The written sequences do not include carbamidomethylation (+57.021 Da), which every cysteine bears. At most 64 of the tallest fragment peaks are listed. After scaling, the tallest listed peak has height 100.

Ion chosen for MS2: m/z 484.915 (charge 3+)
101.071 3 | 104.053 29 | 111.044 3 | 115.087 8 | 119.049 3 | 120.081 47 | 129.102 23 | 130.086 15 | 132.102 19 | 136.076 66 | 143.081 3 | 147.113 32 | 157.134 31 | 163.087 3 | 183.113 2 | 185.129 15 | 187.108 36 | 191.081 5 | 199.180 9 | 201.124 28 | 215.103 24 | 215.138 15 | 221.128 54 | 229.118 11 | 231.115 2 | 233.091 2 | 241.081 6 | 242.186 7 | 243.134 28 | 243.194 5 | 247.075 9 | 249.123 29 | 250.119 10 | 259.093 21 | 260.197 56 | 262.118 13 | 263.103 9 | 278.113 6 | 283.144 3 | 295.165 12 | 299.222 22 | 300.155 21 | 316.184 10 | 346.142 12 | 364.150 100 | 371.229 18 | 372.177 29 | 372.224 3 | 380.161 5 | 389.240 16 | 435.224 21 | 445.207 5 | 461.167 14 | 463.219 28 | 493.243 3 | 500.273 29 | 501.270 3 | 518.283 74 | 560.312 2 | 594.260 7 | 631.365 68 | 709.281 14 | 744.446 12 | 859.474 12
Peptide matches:
* TFDVMDIIEELK (very high, 99%)
Molecular formula: C65H105N13O22S
Calculated mass: 1451.7218 Da
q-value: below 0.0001
Source protein: START domain-containing protein (NEMVEDRAFT_v1g240754, A7RUB3)
Position in protein: 107-118
Species: Nematostella vectensis
Order not shown by the fragments: T1-F2
Peak identities: {"147.11": "y1 +K", "260.20": "y2 +L", "389.24": "y3 +E", "518.28": "y4 +E", "631.37": "y5 +I", "316.18": "y5²⁺", "744.45": "y6 +I", "859.47": "y7 +D", "249.12": "b2 +TF", "364.15": "b3 +D", "463.22": "b4 +V", "594.26": "b5 +M", "709.28": "b6 +D", "129.10": "y1-H2O", "130.09": "y1-NH3", "242.19": "y2-H2O", "371.23": "y3-H2O", "500.27": "y4-H2O", "231.12": "b2-H2O", "346.14": "b3-H2O", "445.21": "b4-H2O", "221.13": "a2", "435.22": "a4", "187.11": "int. DV-CO", "201.12": "int. DI-CO", "215.10": "int. DV", "215.14": "int. IE-CO", "229.12": "int. DI", "241.08": "int. EE-H2O", "243.13": "int. IE", "247.08": "int. MD", "259.09": "int. EE", "263.10": "int. FD", "372.18": "int. IEE", "461.17": "int. DVMD", "104.05": "M immonium", "120.08": "F immonium"}

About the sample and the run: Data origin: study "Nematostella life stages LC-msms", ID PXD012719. Sample origin: Nematostella vectensis. Eggs dejellied with cysteine; lysis in 8 M urea/ammonium bicarbonate, DTT/iodoacetamide, trypsin digestion, C18 StageTip desalting; nanoUHPLC 180-min gradient on 50 cm PepMap C18, Q Exactive Plus, data-dependent top-15 HCD. Enzyme: trypsin. Fragmentation type: HCD.